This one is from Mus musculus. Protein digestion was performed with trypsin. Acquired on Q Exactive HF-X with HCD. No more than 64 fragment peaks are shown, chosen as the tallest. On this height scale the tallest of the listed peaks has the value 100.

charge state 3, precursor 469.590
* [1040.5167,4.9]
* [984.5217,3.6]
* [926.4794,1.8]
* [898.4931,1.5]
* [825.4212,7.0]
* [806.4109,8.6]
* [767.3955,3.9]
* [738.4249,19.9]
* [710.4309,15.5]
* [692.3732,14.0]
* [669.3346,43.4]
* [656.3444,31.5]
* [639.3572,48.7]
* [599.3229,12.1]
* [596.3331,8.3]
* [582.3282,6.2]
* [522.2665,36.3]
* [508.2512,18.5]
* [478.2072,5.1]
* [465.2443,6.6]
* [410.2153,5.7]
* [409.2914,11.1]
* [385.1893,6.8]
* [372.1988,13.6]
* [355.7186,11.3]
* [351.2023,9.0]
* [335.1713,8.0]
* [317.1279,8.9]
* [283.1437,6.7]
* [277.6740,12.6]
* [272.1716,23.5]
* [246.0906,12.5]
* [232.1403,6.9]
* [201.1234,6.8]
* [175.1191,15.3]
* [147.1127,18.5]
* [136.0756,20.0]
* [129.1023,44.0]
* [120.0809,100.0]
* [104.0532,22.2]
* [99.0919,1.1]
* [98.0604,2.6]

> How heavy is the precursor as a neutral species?
M = (m/z − 1.00728) × 3 = 1405.748 Da.

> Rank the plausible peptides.
* SQRPIGVFGNGFK: high, 99%

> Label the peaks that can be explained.
147.1127 y1 +K, 351.2023 y3 +GF, 465.2443 y4 +N, 522.2665 y5 +G, 669.3346 y6 +F, 335.1713 y6²⁺, 825.4212 y8 +GV, 596.3331 y11²⁺ +RPI, 372.1988 b3 +SQR, 639.3572 b6 +PIG, 738.4249 b7 +V, 129.1023 y1-H2O, 710.4309 a7, 120.0809 Imm-F
Probable co-eluting peptide: MNALFEGR (2+, m/z 469.23): 175.1191 y1, 232.1403 y2, 246.0906 b2, 317.1279 b3, 508.2512 y4, 692.3732 y6, 806.4109 y7